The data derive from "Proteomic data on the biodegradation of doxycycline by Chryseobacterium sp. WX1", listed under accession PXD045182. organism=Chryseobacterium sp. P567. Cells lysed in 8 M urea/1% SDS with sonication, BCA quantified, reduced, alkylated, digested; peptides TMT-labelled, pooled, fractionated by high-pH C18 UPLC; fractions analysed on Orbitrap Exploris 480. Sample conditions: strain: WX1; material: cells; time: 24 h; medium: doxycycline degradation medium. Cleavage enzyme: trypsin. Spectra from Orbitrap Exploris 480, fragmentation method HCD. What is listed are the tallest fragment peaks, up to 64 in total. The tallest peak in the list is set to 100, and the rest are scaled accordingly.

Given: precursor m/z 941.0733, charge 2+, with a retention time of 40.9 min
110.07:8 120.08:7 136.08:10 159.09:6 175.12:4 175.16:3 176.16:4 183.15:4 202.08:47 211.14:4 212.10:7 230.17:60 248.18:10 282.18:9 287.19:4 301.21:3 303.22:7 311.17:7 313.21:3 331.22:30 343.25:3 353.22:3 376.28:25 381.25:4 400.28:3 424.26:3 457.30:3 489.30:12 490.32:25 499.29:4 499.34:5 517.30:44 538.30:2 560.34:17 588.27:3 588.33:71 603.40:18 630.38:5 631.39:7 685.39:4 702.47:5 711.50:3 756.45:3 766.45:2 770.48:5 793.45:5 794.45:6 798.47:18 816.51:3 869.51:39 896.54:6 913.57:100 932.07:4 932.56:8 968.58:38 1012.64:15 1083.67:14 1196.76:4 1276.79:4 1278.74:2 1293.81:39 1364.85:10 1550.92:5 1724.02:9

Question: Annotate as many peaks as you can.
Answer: 376.28 (y1 +K[TMT6plex]); 490.32 (y2 +N); 603.40 (y3 +I); 702.47 (y4 +V); 816.51 (y5 +N); 913.57 (y6 +P); 1012.64 (y7 +V); 1083.67 (y8 +A); 1196.76 (y9 +I); 1293.81 (y10 +P); 1364.85 (y11 +A); 1550.92 (y12 +W); 331.22 (b1 +[TMT6plex]-T); 517.30 (b2 +W); 588.33 (b3 +A); 685.39 (b4 +P); 798.47 (b5 +I); 869.51 (b6 +A); 968.58 (b7 +V); 1278.74 (b10 +PNV); 896.54 (y6-NH3); 1276.79 (y10-NH3); 499.29 (b2-H2O); 303.22 (a1); 489.30 (a2); 560.34 (a3); 770.48 (a5); 932.07 (parent-H2O++); 932.56 (parent-NH3++); 183.15 (int. PI-CO); 211.14 (int. PI); 212.10 (int. PN); 282.18 (int. API); 311.17 (int. VPN); 353.22 (int. APIA); 381.25 (int. PIAV); 424.26 (int. PNVI); 538.30 (int. PNVIN); 159.09 (imm. W); 230.17 (intact tag)

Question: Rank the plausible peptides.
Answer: [TMT6plex]-TWAPIAVPNVINK[TMT6plex]
Estimated confidence: 99%
Close rivals: -

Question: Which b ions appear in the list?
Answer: b1, b2, b3, b4, b5, b6, b7 and b10.

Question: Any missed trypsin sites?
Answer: It has none.

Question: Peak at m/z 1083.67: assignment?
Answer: mz=1083.67; ion=y8; description=the last 8 residues (AVPNVINK), charge 1+

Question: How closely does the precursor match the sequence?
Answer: Error in ppm: +1.6 (calculated m/z 941.0718).